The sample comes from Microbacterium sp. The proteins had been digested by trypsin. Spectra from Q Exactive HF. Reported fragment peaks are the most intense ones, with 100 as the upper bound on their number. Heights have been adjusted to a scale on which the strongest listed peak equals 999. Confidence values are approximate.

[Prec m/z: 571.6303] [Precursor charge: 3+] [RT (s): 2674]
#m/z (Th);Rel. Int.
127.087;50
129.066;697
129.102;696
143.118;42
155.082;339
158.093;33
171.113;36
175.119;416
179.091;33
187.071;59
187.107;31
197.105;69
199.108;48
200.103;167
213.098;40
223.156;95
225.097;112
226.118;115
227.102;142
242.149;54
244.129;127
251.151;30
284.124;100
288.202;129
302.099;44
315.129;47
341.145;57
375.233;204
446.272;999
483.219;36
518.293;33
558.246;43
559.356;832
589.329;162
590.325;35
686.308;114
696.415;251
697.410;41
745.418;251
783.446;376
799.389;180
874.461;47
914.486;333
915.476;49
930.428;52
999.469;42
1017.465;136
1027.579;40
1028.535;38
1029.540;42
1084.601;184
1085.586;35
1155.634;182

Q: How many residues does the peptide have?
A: The peptide is 17 residues long.

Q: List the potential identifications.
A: GAADDKAGIMSHIASIR [0.99]

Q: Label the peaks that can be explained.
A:
129.066	b2
158.093	y1-17
175.119	y1
187.071	AD internal
197.105	SH-28 internal
200.103	b3
223.156	HI-28 internal
225.097	SH internal
242.149	AGI internal
244.129	DK internal
251.151	HI internal
288.202	y2
302.099	ADD internal
315.129	b4
375.233	y3
446.272	y4
558.246	b6
559.356	y5
686.308	b8
696.415	y6
783.446	y7
799.389	b9
914.486	y8
930.428	b10
1017.465	b11
1027.579	y9
1084.601	y10
1155.634	y11
Likely co-fragmented peptide: IGPEGVATELR (2+), giving b2 171.113, y4 518.293, y5 589.329, y7 745.418, y8 874.461, y10 1028.535